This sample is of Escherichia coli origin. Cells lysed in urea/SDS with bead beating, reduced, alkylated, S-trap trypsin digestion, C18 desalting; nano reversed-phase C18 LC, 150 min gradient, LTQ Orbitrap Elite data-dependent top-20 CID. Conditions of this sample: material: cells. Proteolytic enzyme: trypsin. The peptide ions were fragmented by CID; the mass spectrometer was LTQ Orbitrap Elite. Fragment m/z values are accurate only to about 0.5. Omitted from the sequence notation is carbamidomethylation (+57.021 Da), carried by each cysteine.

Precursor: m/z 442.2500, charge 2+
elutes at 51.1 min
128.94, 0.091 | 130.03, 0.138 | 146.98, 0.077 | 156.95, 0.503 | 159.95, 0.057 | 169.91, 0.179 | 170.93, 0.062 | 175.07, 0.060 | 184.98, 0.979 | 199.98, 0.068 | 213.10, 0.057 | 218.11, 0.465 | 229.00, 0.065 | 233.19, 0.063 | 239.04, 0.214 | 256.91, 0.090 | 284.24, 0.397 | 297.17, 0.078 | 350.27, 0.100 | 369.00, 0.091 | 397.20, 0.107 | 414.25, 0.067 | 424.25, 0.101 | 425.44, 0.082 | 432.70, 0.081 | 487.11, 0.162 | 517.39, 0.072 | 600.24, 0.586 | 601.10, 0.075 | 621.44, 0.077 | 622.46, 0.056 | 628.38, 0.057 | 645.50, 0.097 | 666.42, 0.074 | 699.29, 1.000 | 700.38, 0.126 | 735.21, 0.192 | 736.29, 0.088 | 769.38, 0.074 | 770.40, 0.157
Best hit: LAVLN[Ammonia-loss]GDAK
Confidence: medium
Close rivals: n/a
Neutral mass: 882.485 Da
Ions assigned:
128.94 y1-18
130.03 y1-17
146.98 y1
156.95 a2
184.98 b2
199.98 y2-18
218.11 y2
284.24 b3
350.27 y7^2+
397.20 b4
487.11 y5
600.24 y6
601.10 y6 M+1
666.42 b7
699.29 y7
700.38 y7 M+1
770.40 y8